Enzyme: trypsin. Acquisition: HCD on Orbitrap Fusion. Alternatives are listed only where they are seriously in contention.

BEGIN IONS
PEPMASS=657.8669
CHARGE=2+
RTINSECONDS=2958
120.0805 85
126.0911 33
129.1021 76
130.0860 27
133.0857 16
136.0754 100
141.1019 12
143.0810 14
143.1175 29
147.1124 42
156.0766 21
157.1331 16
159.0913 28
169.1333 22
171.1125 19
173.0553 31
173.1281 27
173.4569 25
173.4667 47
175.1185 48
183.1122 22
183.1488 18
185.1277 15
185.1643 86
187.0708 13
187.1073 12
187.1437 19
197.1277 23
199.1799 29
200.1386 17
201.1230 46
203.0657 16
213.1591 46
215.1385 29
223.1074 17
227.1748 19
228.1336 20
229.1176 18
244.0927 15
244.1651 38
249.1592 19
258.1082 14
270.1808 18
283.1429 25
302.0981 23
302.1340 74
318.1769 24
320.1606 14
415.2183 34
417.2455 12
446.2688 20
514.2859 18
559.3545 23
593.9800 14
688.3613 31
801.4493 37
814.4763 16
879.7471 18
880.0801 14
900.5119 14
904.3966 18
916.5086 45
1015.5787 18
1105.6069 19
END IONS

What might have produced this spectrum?
SDVLVLAAEVNGK
ID confidence: 99%

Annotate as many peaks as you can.
129.10 y1-H2O, 130.09 y1-NH3, 147.11 y1, 187.11 y2-NH3, 203.07 b2, 302.13 b3, 318.18 y3, 415.22 b4, 417.25 y4, 514.29 b5, 688.36 y7, 801.45 y8, 900.51 y9

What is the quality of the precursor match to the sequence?
With a calculated m/z of 657.8668, the error comes to +0.1 ppm.